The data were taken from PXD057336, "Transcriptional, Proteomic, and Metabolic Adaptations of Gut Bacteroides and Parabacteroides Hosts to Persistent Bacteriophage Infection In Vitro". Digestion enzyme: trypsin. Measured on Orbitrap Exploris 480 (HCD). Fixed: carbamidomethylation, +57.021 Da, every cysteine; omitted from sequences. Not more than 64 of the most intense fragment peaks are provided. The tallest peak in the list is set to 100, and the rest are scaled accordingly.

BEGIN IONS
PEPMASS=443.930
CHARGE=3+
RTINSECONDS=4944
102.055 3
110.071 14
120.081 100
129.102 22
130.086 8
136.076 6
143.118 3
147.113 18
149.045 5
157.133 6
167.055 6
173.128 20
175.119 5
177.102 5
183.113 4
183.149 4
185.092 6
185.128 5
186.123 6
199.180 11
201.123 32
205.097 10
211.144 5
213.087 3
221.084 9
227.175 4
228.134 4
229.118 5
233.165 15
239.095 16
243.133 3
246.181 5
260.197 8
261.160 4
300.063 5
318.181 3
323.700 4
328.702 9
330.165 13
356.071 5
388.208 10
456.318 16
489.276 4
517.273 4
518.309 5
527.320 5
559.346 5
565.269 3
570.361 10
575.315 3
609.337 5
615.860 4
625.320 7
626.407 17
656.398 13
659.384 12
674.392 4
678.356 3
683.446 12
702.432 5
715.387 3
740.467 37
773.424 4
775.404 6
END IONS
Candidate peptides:
1. VGKLEFPDALLK (prob. 0.99)
Modifications: none
Chemical formula: C63H104N14O17
Theoretical neutral mass: 1328.7704 Da
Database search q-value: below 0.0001
Neutral mass: 1328.768 Da
Stretches of unproven order: G2-E5, D8-L10
Ions assigned: 147.113 y1, 260.197 y2, 559.346 y5, 656.398 y6, 328.702 y6^2, 615.860 y11^2, 527.320 b5, 674.392 b6, 130.086 y1-NH3, 129.102 a2, 102.055 Imm-E, 120.081 Imm-F